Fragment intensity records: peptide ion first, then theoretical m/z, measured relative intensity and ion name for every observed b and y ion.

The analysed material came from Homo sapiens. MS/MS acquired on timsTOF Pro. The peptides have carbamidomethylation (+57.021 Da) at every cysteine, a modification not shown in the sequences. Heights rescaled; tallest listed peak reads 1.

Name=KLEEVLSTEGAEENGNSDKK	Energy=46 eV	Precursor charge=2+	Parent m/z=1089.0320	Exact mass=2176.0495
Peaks
1465.640, 0.130 (y14) / 1148.518, 0.312 (y11)
1091.496, 0.286 (y10) / 1086.568, 0.130 (b10)
1029.546, 0.468 (b9) / 900.504, 0.740 (b8)
891.417, 0.299 (y8) / 799.456, 0.130 (b7)
762.374, 0.286 (y7) / 712.424, 0.987 (b6)
648.331, 1.000 (y6) / 599.340, 0.624 (b5)
591.310, 0.584 (y5) / 500.271, 0.753 (b4)
275.208, 0.961 (y2)
$$$$

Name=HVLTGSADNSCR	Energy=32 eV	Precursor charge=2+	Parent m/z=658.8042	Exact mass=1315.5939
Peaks
1179.542, 0.432 (y11) / 1080.474, 1.000 (y10)
967.390, 0.878 (y9) / 866.342, 0.487 (y8)
809.321, 0.263 (y7) / 781.384, 0.466 (b8)
722.289, 0.291 (y6) / 666.357, 0.311 (b7)
651.252, 0.453 (y5) / 595.320, 0.541 (b6)
536.225, 0.878 (y4) / 508.288, 0.372 (b5)
451.266, 0.149 (b4) / 422.182, 0.344 (y3)
350.219, 0.149 (b3) / 335.150, 0.426 (y2)
237.135, 0.534 (b2)
$$$$

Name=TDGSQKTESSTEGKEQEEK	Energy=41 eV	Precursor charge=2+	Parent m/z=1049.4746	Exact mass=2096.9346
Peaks
1481.660, 0.913 (y13) / 1251.570, 0.543 (y11)
1021.443, 0.783 (b10) / 847.416, 0.261 (y7)
847.379, 0.217 (b8) / 718.337, 0.283 (b7)
662.299, 1.000 (y5) / 617.289, 0.500 (b6)
533.257, 0.239 (y4) / 489.194, 0.522 (b5)
$$$$

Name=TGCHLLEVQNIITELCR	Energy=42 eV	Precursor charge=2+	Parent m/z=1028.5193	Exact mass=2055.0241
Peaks
1265.631, 0.784 (b11) / 1245.662, 0.338 (y10)
1038.504, 0.324 (b9) / 910.445, 0.432 (b8)
811.377, 0.703 (b7) / 791.408, 0.297 (y6)
682.334, 1.000 (b6) / 678.324, 0.514 (y5)
577.276, 0.959 (y4) / 569.250, 0.297 (b5)
456.166, 0.878 (b4) / 448.234, 0.338 (y3)
$$$$

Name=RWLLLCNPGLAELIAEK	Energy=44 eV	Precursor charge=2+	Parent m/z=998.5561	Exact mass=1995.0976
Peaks
1314.672, 0.626 (y12) / 1294.709, 0.111 (b11)
1223.672, 0.121 (b10) / 1110.588, 0.394 (b9)
1053.566, 0.101 (b8) / 1040.599, 0.565 (y10)
956.513, 0.485 (b7) / 943.546, 0.394 (y9)
886.524, 0.344 (y8) / 842.471, 0.101 (b6)
773.440, 0.455 (y7) / 702.403, 0.606 (y6)
682.440, 0.596 (b5) / 573.361, 0.919 (y5)
569.356, 1.000 (b4) / 460.277, 0.222 (y4)
456.272, 0.626 (b3) / 347.193, 0.950 (y3)
343.188, 0.707 (b2) / 276.155, 0.950 (y2)
$$$$

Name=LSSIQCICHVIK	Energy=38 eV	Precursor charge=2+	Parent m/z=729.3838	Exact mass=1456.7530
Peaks
1311.655, 0.339 (b11) / 1198.571, 0.089 (b10)
1170.612, 0.107 (y9) / 1099.502, 0.473 (b9)
1057.528, 0.107 (y8) / 929.470, 0.366 (y7)
802.413, 0.089 (b7) / 769.439, 0.348 (y6)
689.329, 0.509 (b6) / 656.355, 1.000 (y5)
529.298, 0.393 (b5) / 496.324, 0.223 (y4)
401.239, 0.902 (b4) / 359.265, 0.652 (y3)
288.155, 0.669 (b3) / 260.197, 0.616 (y2)
$$$$

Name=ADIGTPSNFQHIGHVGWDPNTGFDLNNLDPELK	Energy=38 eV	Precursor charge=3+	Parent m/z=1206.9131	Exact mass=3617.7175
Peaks
1686.833, 0.294 (y15) / 1509.710, 0.624 (b28++)
1225.070, 0.435 (b23++) / 1169.559, 0.259 (y21++)
1055.573, 1.000 (y9) / 966.953, 0.353 (b18++)
843.920, 0.459 (y15++) / 828.446, 0.541 (y7)
816.400, 0.529 (b16++) / 738.355, 0.600 (b14++)
486.292, 0.565 (y4)
$$$$